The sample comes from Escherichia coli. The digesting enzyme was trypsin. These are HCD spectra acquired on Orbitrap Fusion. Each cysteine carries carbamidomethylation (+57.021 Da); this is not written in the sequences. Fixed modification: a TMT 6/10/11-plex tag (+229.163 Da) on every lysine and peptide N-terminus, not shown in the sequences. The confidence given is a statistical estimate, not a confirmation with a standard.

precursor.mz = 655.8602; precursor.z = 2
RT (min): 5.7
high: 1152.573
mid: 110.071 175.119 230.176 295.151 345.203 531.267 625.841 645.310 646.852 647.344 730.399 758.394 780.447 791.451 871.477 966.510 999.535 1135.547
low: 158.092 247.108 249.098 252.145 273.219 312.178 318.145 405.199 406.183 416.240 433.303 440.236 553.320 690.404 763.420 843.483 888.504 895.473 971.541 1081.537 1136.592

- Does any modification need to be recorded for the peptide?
  None to report.

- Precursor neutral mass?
  Subtract 1.00728 from the m/z and multiply the result by 2: 1309.706 Da.

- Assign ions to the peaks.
  175.12 y1
312.18 y2
440.24 y3
553.32 y4
780.45 y6
895.47 y7
966.51 y8
345.20 b1
416.24 b2
531.27 b3
645.31 b4
758.39 b5
871.48 b6
999.54 b7
1136.59 b8
158.09 y1-NH3
295.15 y2-NH3
763.42 y6-NH3
730.40 a5
843.48 a6
971.54 a7
646.85 prec-H2O²⁺
647.34 prec-NH3²⁺
110.07 H immonium

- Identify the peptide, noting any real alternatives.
  1. DADNLLQHR (0.99)

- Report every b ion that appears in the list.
  b1, b2, b3, b4, b5, b6, b7 and b8.